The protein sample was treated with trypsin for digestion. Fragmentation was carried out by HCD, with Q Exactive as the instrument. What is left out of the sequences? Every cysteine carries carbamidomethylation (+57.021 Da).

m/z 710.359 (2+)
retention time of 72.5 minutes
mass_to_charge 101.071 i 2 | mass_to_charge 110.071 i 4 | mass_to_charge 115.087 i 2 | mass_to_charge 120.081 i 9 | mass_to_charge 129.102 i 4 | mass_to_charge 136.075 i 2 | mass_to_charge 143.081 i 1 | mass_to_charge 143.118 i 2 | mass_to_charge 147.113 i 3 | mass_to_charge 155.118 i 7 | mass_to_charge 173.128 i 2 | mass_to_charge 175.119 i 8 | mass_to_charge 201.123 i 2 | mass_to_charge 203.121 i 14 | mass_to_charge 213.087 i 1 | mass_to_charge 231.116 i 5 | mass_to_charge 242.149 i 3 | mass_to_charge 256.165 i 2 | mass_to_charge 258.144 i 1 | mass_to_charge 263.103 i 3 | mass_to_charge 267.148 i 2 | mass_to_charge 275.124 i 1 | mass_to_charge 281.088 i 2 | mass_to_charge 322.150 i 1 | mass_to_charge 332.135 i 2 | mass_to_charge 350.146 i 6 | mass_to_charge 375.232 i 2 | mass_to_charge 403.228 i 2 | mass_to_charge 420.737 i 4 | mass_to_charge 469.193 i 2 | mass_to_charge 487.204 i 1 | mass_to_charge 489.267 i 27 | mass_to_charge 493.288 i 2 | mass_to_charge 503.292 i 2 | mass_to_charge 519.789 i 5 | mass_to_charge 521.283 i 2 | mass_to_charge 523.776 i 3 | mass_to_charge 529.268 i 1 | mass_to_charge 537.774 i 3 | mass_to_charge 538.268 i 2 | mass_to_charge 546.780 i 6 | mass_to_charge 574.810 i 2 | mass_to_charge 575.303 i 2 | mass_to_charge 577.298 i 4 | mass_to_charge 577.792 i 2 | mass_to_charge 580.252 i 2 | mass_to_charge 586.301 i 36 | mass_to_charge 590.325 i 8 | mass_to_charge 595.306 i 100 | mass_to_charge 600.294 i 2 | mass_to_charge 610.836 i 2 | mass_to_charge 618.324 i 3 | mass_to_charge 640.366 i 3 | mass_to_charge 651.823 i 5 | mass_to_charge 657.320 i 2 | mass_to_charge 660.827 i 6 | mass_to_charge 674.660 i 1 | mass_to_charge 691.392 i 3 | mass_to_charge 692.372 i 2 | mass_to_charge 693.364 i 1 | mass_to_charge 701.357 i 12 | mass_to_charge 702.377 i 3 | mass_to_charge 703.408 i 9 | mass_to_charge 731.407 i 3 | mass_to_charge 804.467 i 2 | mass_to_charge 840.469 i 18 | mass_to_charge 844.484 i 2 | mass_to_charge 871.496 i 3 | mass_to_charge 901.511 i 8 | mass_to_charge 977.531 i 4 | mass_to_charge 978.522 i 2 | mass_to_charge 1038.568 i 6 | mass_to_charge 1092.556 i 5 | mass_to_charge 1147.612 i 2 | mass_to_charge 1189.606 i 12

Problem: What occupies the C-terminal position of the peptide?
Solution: The residue is arginine (R).

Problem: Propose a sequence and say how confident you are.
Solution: VMPN(deam)HHLSQTVR
Reliability: 0.99

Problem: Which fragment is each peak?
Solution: 101.071 (immonium Q), 110.071 (immonium H), 173.128 (int. LS-28), 175.119 (y1), 201.123 (int. LS), 203.121 (a2), 213.087 (int. PN(deam)), 231.116 (b2), 275.124 (int. HH), 350.146 (int. PN(deam)H), 375.232 (y3), 420.737 (y7^2+), 487.204 (int. PN(deam)HH), 489.267 (y8^2+), 503.292 (y4), 537.774 (y9-18^2+), 538.268 (y9-17^2+), 546.780 (y9^2+), 580.252 (b5), 586.301 (y10-18^2+), 590.325 (y5), 595.306 (y10^2+), 651.823 (y11-18^2+), 660.827 (y11^2+), 701.357 (parent-18^2+), 703.408 (y6), 840.469 (y7), 977.531 (y8), 1092.556 (y9), 1189.606 (y10)

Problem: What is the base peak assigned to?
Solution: The signal at m/z 595.306 is annotated y10^2+: the last 10 residues (PNHHLSQTVR), charge 2+.

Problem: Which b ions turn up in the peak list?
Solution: b2 and b5.